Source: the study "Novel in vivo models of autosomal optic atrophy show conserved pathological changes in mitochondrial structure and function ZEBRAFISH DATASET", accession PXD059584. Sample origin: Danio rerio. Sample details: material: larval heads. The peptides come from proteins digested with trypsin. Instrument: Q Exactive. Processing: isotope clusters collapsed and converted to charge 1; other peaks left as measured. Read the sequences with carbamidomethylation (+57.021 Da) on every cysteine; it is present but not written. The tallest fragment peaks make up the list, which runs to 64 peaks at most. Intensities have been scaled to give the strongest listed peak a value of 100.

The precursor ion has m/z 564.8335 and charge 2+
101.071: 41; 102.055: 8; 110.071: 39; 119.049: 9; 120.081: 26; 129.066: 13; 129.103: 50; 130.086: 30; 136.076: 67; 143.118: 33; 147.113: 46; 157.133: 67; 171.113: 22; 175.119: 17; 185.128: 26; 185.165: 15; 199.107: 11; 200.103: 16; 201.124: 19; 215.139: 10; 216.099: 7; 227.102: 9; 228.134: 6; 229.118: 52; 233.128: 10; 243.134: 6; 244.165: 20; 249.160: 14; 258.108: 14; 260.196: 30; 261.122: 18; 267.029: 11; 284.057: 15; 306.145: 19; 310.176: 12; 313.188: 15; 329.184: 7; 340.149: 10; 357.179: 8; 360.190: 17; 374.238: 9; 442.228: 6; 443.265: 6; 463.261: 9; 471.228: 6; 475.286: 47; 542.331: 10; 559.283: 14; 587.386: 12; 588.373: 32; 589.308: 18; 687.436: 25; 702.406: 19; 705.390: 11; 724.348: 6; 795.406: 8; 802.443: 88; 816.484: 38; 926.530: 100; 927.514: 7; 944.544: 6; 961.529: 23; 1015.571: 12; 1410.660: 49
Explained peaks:
y(1) +K: 147.113
y(2) +L: 260.196
y(3) +N: 374.238
y(4) +T: 475.286
y(5) +L: 588.373
y(6) +V: 687.436
y(7) +E: 816.484
y(8) +Q: 944.544
y(9) +A: 1015.571
b(2) +LA: 185.128
b(3) +Q: 313.188
b(4) +E: 442.228
y(1)-H2O: 129.103
y(1)-NH3: 130.086
y(8)-H2O: 926.530
y(8)-NH3: 927.514
a(2): 157.133
internal LTN: 329.184
internal QEV: 357.179
Q immonium: 101.071
E immonium: 102.055
Candidate: LAQEVLTNLK (very strong, 99%)
Elemental formula: C50H89N13O16 | Monoisotopic mass: 1127.6550 Da | Share of listed intensity explained: 43% | Backbone bonds with an ion: 9 of 9 | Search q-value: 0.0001 | Order taken from the database: none